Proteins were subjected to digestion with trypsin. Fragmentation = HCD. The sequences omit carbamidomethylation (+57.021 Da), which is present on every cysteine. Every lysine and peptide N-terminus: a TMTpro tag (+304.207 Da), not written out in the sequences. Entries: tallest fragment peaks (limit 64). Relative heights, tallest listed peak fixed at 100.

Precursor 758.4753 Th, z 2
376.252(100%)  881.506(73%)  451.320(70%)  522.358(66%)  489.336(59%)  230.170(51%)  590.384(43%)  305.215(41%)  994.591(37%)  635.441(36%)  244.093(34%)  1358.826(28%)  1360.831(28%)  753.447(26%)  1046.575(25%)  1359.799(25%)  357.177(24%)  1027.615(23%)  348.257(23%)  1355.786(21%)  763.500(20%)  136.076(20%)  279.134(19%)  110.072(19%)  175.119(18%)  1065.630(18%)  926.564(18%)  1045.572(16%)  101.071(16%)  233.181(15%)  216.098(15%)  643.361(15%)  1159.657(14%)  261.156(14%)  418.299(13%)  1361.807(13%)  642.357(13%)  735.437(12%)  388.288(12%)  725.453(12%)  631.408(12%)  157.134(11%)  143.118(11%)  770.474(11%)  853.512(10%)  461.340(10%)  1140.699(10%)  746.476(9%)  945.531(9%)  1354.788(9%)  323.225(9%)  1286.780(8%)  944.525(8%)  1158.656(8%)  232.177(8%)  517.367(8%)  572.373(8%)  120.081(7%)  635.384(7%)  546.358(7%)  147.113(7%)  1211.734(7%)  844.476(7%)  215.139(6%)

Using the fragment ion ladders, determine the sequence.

Precursor: m/z 758.4753; charge: 2+; neutral mass: 1514.936 Da.

y ions in order from the C-terminus, measured from water plus a proton (19.018):
y1 451.320: +432.302 = K(+304.21)
y2 522.358: +71.038 = A
y3 635.441: +113.083 = L/I
y4 763.500: +128.059 = Q
y5 926.564: +163.064 = Y
y6 1027.615: +101.051 = T
y7 1140.699: +113.084 = L/I
Remaining mass between the last y ion and MH+: 375.24 = A with the terminal +304.21

The b-ion series, read from the N-terminus, with a start of 1.007 (one proton):
b1 376.252: +375.245 = A with the terminal +304.21
b2 489.336: +113.084 = L/I
b3 590.384: +101.048 = T
b4 753.447: +163.063 = Y
b5 881.506: +128.059 = Q
b6 994.591: +113.085 = L/I
b7 1065.630: +71.039 = A
What remains between the final b ion and the whole peptide (MH+, less water)? 432.30 = K(+304.21)

The peptide in the match is AITYQIAK, at 1514.932 Da by calculation. Note that the steps do not separate L from I.

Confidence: 0.99
Identified fragments: 101.071 = Imm-Q, 136.076 = Imm-Y, 215.139 = int IT, 305.215 = intact tag, 348.257 = a1+, 376.252 = b1+, 451.320 = y1+, 461.340 = a2+, 489.336 = b2+, 522.358 = y2+, 572.373 = b3-H2O+, 590.384 = b3+, 635.441 = y3+, 725.453 = a4+, 735.437 = b4-H2O+, 746.476 = y4-NH3+, 753.447 = b4+, 763.500 = y4+, 853.512 = a5+, 881.506 = b5+, 926.564 = y5+, 994.591 = b6+, 1027.615 = y6+, 1065.630 = b7+, 1140.699 = y7+